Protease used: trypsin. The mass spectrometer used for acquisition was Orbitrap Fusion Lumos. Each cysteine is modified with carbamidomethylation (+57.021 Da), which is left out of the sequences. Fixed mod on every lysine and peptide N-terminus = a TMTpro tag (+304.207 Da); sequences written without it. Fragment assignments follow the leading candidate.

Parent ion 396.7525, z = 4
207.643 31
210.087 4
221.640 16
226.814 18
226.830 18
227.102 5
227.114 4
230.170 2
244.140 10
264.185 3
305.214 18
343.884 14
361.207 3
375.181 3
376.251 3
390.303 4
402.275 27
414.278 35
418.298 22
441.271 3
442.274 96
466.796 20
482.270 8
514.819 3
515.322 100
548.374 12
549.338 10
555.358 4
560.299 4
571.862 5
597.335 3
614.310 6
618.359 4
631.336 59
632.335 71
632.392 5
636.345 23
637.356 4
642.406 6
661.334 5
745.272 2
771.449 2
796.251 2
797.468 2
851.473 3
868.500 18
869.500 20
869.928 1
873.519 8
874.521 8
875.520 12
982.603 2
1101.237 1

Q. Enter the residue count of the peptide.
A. 8 amino acid residues.

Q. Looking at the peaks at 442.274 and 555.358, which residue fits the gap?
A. Here the gap is 113.084, a match for leucine or isoleucine (L/I) with its residue mass of 113.084.

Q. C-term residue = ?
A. The residue is lysine (K).

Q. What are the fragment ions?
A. 515.322 y6++ | 442.274 b1 | 414.278 a1 | 402.275 y4++ | 466.796 y5++ | 305.214 intact tag | 221.640 b1++ | 343.884 y6+++ | 548.374 y2 | 482.270 internal-PEVR | 227.102 internal-PE | 571.862 y7++ | 555.358 b2

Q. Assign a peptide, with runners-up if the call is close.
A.
#1 HIPEVRPK [0.99]

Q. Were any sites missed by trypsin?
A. No site was missed.

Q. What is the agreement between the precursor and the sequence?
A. Computed m/z 396.7524, giving +0.3 ppm error.